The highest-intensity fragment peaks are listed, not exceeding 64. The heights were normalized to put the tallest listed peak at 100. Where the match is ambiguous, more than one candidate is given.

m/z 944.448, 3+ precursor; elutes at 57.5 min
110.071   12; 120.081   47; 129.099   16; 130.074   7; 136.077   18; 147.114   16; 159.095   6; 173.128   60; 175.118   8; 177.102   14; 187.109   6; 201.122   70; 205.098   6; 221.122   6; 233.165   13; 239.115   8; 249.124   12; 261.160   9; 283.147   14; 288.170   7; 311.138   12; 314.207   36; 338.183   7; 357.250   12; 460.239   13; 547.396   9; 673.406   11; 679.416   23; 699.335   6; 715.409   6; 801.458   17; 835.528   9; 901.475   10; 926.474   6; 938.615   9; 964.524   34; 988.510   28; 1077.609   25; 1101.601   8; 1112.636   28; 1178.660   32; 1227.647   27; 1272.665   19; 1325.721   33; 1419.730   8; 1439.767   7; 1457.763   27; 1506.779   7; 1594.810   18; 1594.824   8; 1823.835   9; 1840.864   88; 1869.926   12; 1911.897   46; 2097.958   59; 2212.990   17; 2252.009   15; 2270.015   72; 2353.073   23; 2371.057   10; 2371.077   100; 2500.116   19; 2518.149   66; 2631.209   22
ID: SLLFTGDGEAPC[Methylthio]HMVDNYRPPQPLK [secure, 99%]
Intensity explained: 63%
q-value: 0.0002
Interpreted peaks: 147.11 = y1 +K, 357.25 = y3 +PL, 679.42 = y6 +PPQ, 835.53 = y7 +R, 1112.64 = y9 +NY, 1227.65 = y10 +D, 1457.76 = y12 +MV, 1594.81 = y13 +H, 1840.86 = y15 +PC[Methylthio], 1911.90 = y16 +A, 2097.96 = y18 +GE, 2212.99 = y19 +D, 2270.02 = y20 +G, 2371.06 = y21 +T, 2518.15 = y22 +F, 2631.21 = y23 +L, 201.12 = b2 +SL, 314.21 = b3 +L, 1439.77 = y12-H2O, 1823.84 = y15-NH3, 2252.01 = y20-H2O, 2353.07 = y21-H2O, 2500.12 = y22-H2O, 173.13 = a2, 233.17 = int. LF-CO, 249.12 = int. FT, 261.16 = int. LF, 110.07 = Imm-H, 120.08 = Imm-F, 136.08 = Imm-Y

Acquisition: This sample is of Acipenser baerii origin. Recorded for this sample: material: seminal plasma; treatment: LH-RH injection. Proteins were digested with trypsin. The data come from Orbitrap Exploris 480.